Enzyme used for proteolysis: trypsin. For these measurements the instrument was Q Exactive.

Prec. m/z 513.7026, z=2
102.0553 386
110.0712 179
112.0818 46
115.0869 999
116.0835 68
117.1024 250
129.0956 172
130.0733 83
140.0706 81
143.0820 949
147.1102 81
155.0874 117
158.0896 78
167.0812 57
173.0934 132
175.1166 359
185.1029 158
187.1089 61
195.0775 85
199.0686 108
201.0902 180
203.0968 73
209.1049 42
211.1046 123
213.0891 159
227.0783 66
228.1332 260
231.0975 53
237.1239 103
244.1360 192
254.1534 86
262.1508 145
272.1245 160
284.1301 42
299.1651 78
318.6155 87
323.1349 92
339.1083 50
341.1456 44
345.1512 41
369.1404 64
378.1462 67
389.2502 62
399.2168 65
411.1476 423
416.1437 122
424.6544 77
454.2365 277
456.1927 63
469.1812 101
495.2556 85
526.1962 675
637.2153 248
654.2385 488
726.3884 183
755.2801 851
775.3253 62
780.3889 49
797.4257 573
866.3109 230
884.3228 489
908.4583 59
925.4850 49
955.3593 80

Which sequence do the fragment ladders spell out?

Precursor m/z 513.7026, charge 2+, neutral mass 1025.391 Da.

The y series is read from the C-terminus and starts from water plus a proton (19.018):
y1 175.1166: +156.0988 = R
y2 262.1508: +87.0342 = S
y3 411.1476: +148.9968 = C(+45.99)
y5 654.2385: +243.0909 = maybe D + Q, or E + N, or G + W; order not shown
y6 755.2801: +101.0416 = T
y7 884.3228: +129.0427 = E
y8 955.3593: +71.0365 = A
From the end of the y ladder to the whole peptide (MH+): 71.04 = A

Take a proton (1.007) as the start and read the b series from the N-terminus:
b2 143.0820: +142.0747 = tentatively A + A
b3 272.1245: +129.0425 = E

Sequence with mass gaps: AAET{243.0909}C(+45.99)SR.

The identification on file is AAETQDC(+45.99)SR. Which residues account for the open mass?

243.0909 Da is QD, whose residues add up to 243.086.
Peptide mass: 1025.391 Da (calculated).

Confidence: very high, 99%
Assignments: a2 115.0869 | b2 143.0820 | y6 755.2801 | y7 884.3228 | y5 654.2385 | y3 411.1476 | imm(E) 102.0553 | y1 175.1166 | y7-18 866.3109 | b3 272.1245 | int(ET-18) 213.0891 | y2 262.1508 | y8-18(2+) 469.1812 | y5-18(2+) 318.6155 | y8 955.3593 | y1-17 158.0896 | y6(2+) 378.1462 | y6-18(2+) 369.1404 | int(ET) 231.0975